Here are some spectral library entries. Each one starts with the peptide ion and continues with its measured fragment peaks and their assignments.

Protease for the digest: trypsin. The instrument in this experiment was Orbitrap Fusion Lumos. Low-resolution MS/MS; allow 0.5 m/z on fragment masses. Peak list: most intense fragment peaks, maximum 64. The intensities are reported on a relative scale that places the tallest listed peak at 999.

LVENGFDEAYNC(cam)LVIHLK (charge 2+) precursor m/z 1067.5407
185.3, 189 "a2"
213.3, 176 "b2"
251.3, 161
260.3, 90 "y2"
385.3, 107
397.4, 485 "y3"
496.3, 94 "b5-NH3"
510.4, 460 "y4"
513.4, 86 "b5"
528.3, 94
545.3, 126
609.5, 258 "y5"
615.4, 83
674.4, 89
722.6, 135 "y6"
737.5, 102
746.4, 94
775.5, 91 "b7"
848.5, 107
850.6, 120
855.6, 85
872.5, 131
882.7, 304 "y7"
887.6, 89
897.3, 109 "y15^2"
900.5, 128
943.6, 141
952.8, 129
957.3, 100
961.7, 153 "y16^2"
971.6, 111
979.6, 96 "y8-NH3"
996.7, 567 "y8"
1013.6, 154
1016.6, 140
1041.7, 110
1058.8, 265 "p-H2O^2"
1060.7, 189
1074.6, 211
1084.6, 117
1100.6, 87
1159.7, 835 "y9"
1169.6, 91
1184.6, 96
1213.7, 122 "y10-NH3"
1215.6, 150
1230.7, 768 "y10"
1286.7, 88
1300.7, 90
1328.7, 126
1341.8, 165 "y11-H2O"
1345.6, 85
1359.8, 559 "y11"
1456.8, 132 "y12-H2O"
1474.8, 999 "y12"
1508.7, 86 "b13-NH3"
1532.8, 99
1621.9, 345 "y13"
1661.8, 97 "y14-NH3"
1678.9, 501 "y14"
1775.9, 121 "y15-NH3"
1792.9, 293 "y15"
1904.0, 156 "y16-H2O"
1922.0, 208 "y16"
Confidence in the match: 90%

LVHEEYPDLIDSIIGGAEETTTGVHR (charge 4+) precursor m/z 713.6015
213.4, 40 "b2"
298.3, 110
312.4, 82 "y2"
316.3, 97
411.4, 70 "y3"
429.4, 47
468.4, 128 "y4"
479.4, 43 "b4"
492.4, 94 "b8^2"
506.5, 37
515.5, 57 "y9^2"
525.7, 34
535.1, 76
548.9, 230 "b9^2"
554.5, 52
559.4, 40
569.5, 144 "y5"
579.3, 82 "y11^2"
580.0, 87
582.6, 47
591.6, 35
598.8, 45
599.5, 60
605.6, 107 "b10^2"
607.9, 344 "y12^2"
608.7, 482
640.5, 37
655.6, 102 "y13-H2O^2"
664.4, 709 "y13^2"
665.2, 352
670.5, 221 "y6"
697.6, 121
706.7, 109 "b12^2"
721.2, 127 "y14^2"
743.5, 66
753.6, 73
755.6, 36 "y15-H2O^2"
764.7, 190 "y15^2"
771.5, 875 "y7"
813.3, 95
822.2, 468 "y16^2"
868.5, 36 "b7"
878.8, 105 "y17^2"
882.6, 39 "y8-H2O"
884.5, 62
900.5, 324 "y8"
933.6, 49
983.6, 657 "b8"
997.5, 41
1011.6, 49 "y9-H2O"
1029.6, 298 "y9"
1040.6, 39
1068.6, 118 "a9"
1096.6, 999 "b9"
1100.6, 93 "y10"
1157.6, 218 "y11"
1196.6, 43 "y12-H2O"
1209.7, 100 "b10"
1214.6, 792 "y12"
1324.7, 55 "b11"
1327.7, 209 "y13"
1393.7, 302 "b12-H2O"
1411.7, 130 "b12"
1506.8, 39 "b13-H2O"
Confidence in the match: 90%

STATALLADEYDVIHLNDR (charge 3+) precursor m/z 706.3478
171.1, 140 "b2-H2O"
189.1, 114 "b2"
226.2, 90
242.2, 179 "b3-H2O"
286.2, 90
300.3, 119
316.2, 83
343.3, 110 "b4-H2O"
357.3, 96
361.2, 83 "b4"
396.3, 142
404.3, 174 "y3"
407.3, 145
414.3, 187
429.3, 86
432.3, 103 "b5"
447.3, 184
491.4, 100 "y8^2"
509.4, 83
517.3, 306 "y4"
523.3, 82
527.3, 135 "b6-H2O"
545.4, 124 "b6"
560.4, 104
573.0, 172 "y9^2"
594.4, 141
622.3, 84
628.3, 100 "y10-H2O^2"
637.5, 247 "y10^2"
654.4, 816 "y5"
666.6, 620
688.4, 141
693.4, 108
695.1, 442 "y11^2"
700.6, 135 "p-H2O^3"
721.6, 82
730.6, 999 "y12^2"
750.6, 85
767.5, 661 "y6"
778.5, 122
787.2, 917 "y13^2"
806.4, 150
815.5, 97
843.7, 590 "y14^2"
866.5, 427 "y7"
879.2, 331 "y15^2"
888.6, 94
901.6, 138
919.5, 128
929.7, 211 "y16^2"
956.6, 114
959.4, 119
964.8, 91 "y17^2"
965.7, 169
974.7, 90
981.6, 538 "y8"
1044.8, 112
1056.6, 107
1089.9, 83
1144.6, 543 "y9"
1273.6, 289 "y10"
1388.7, 559 "y11"
1459.7, 650 "y12"
1572.8, 190 "y13"
Confidence in the match: 90%

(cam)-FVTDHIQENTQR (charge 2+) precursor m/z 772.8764
175.2, 33 "y1"
177.2, 130 "a1"
276.3, 318 "a2"
304.2, 80 "b2"
354.2, 30
404.3, 21 "y3"
405.3, 39 "b3"
467.3, 22
502.4, 25 "b4-H2O"
513.5, 135 "y8^2"
518.3, 84 "y4"
520.3, 47 "b4"
557.4, 141
571.0, 63 "y9^2"
595.5, 24
599.4, 20
612.5, 63
621.3, 188 "y10^2"
629.4, 98 "a5 or y5-H2O"
647.4, 110 "y5"
657.4, 166 "b5"
662.2, 39
667.2, 24
671.1, 141 "y11^2"
676.4, 19
705.5, 19
720.1, 23
724.4, 25
728.8, 19
732.6, 33
741.4, 26
742.3, 53
747.2, 20
750.6, 135
755.6, 64
757.4, 28 "y6-H2O"
758.4, 69 "y6-NH3"
764.2, 260 "p-H2O^2"
775.4, 280 "y6"
786.5, 23
821.7, 32
870.6, 32
874.5, 23
888.5, 340 "y7"
898.5, 67 "b7"
907.3, 19
964.7, 20
981.7, 18
1008.6, 32 "y8-NH3"
1025.6, 376 "y8"
1057.8, 18
1113.6, 21 "a9"
1123.6, 28
1140.6, 286 "y9"
1197.7, 54
1214.7, 29 "a10"
1223.6, 108 "y10-H2O"
1224.6, 32
1241.6, 999 "y10"
1298.8, 19
1327.7, 19
1340.7, 119 "y11"
1350.7, 22
1370.7, 25 "b11"
Confidence in the match: 85%